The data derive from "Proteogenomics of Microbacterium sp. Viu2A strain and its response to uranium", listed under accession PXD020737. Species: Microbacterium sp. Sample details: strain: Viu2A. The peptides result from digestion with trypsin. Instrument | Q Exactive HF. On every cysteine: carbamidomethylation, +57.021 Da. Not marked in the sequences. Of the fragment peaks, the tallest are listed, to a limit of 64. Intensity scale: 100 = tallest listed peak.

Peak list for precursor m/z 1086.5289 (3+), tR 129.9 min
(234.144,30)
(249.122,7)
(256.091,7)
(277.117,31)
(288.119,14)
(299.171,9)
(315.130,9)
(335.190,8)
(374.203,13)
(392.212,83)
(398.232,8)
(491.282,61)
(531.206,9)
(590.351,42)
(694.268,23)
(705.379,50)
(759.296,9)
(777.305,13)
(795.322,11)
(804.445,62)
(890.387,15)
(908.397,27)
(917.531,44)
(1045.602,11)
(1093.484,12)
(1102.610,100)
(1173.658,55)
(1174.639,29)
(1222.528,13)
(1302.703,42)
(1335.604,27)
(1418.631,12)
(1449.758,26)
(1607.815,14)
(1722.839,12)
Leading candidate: TADAGDYTLGQELTVDGTFEAGQLVDVVGTSK
How sure: 0.99
Next best: nothing close
Molecular formula: C140H221N35O54 | Theoretical neutral mass: 3256.5623 Da | Precursor mass error: +0.8 ppm | Cleavages seen: 23 of 31 | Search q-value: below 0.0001 | Residues the ladder does not order: T1-D3, A4-D6, G10-Q11, T14-V15, G17-T18, S31-K32
Peak identities: {"234.14": "y2", "249.12": "internal-TF", "277.12": "internal-FE", "288.12": "b3", "299.17": "internal-LGQ", "315.13": "internal-GQE", "335.19": "y3", "374.20": "y4-H2O", "392.21": "y4", "491.28": "y5", "531.21": "b6", "590.35": "y6", "694.27": "b7", "705.38": "y7", "777.31": "b8-H2O", "795.32": "b8", "804.45": "y8", "890.39": "b9-H2O", "908.40": "b9", "917.53": "y9", "1045.60": "y10", "1093.48": "b11", "1102.61": "y11", "1173.66": "y12", "1222.53": "b12", "1302.70": "y13", "1335.60": "b13", "1418.63": "b14-H2O", "1449.76": "y14", "1607.82": "y16", "1722.84": "y17"}